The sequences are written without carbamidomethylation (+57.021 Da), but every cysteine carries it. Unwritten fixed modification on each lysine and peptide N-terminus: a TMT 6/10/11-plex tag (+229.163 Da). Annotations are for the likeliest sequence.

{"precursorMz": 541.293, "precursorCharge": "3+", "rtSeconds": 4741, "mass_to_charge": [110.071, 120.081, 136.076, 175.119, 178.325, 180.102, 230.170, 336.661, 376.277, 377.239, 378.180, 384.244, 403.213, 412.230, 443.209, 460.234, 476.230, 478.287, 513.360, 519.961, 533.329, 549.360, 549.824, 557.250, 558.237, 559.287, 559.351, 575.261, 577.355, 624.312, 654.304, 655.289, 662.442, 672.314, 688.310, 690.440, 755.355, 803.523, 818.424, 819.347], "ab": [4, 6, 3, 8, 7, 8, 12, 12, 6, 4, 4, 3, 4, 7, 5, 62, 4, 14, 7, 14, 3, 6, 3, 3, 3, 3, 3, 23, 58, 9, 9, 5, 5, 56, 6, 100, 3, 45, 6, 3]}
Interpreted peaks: 175.119 is y1, 403.213 is y3, 460.234 is y4, 575.261 is y5, 672.314 is y6, 336.661 is y6^2, 819.347 is y7, 377.239 is b1, 478.287 is b2, 577.355 is b3, 690.440 is b4, 803.523 is b5, 443.209 is y4-NH3, 558.237 is y5-NH3, 655.289 is y6-NH3, 755.355 is y7-CH4SO, 559.351 is b3-H2O, 549.360 is a3, 662.442 is a4, 519.961 is precursor-CH4SO^3, 120.081 is immonium F, 230.170 is cleaved tag
Best candidate: FTVLLM(+15.99)PN(+0.98)GPMR (very strong, 99%)
Modifications: oxidation on M6 and deamidation on N8 | Molecular formula: C70[13C]4H121N16[15N]O19S2 | Monoisotopic mass: 1620.8571 Da | Backbone bonds with an ion: 10 of 11 | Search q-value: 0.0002 | Species: Homo sapiens | Order not shown by the fragments: P10-M11

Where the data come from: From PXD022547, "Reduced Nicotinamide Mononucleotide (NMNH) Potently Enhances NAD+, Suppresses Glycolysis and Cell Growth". Sample from Homo sapiens. Sample details: material: cultured cells. Enzymatic digestion was performed using trypsin. Fragmentation by HCD; spectra measured on Orbitrap Fusion Lumos.